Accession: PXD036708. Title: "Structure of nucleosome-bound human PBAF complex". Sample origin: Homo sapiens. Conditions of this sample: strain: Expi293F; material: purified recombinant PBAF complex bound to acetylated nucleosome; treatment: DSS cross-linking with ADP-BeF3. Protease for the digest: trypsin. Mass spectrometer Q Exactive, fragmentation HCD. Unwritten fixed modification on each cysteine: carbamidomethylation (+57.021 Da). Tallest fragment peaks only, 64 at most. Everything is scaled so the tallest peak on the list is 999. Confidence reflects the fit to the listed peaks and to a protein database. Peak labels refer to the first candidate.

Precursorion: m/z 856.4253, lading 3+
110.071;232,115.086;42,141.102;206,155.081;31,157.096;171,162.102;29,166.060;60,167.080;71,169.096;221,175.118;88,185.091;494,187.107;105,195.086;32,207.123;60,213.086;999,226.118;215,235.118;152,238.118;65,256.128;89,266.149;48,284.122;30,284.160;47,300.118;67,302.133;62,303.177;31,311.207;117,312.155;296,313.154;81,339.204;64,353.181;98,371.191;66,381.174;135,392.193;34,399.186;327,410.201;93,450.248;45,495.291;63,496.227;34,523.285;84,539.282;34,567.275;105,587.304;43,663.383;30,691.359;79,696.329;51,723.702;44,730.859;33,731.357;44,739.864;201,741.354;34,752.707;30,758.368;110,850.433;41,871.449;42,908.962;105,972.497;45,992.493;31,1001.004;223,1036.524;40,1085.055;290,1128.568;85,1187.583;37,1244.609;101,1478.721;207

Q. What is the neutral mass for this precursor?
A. 2566.254 Da, calculated as (m/z − 1.00728) × 3.

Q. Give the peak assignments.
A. 175.118 y1, 303.177 y2, 450.248 y3, 587.304 y4, 758.368 y6, 871.449 y7, 972.497 y8, 1187.583 y10, 1244.609 y11, 1478.721 y13, 739.864 y13(2+), 908.962 y17(2+), 1001.004 y19(2+), 1036.524 y20(2+), 1085.055 y21(2+), 1128.568 y22(2+), 752.707 y22(3+), 213.086 b2, 312.155 b3, 399.186 b4, 567.275 b6, 730.859 y13-H2O(2+), 731.357 y13-NH3(2+), 992.493 y19-NH3(2+), 381.174 b4-H2O, 185.091 a2, 284.160 a3, 371.191 a4, 539.282 a6, 850.433 parent-H2O(3+), 141.102 int. PA-CO, 169.096 int. PA, 187.107 int. VS, 195.086 int. HG, 207.123 int. PH-CO, 226.118 int. PAG, 235.118 int. PH, 238.118 int. SPA-H2O, 256.128 int. SPA, 266.149 int. PAP, 284.122 int. DVS-H2O, 302.133 int. DVS, 339.204 int. PAGI, 353.181 int. SPAP, 410.201 int. PSPAG, 523.285 int. PSPAGI, 110.071 Imm-H

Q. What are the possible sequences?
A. PDVSPAPSPAGIPHGSQTIGNHFQR [0.99]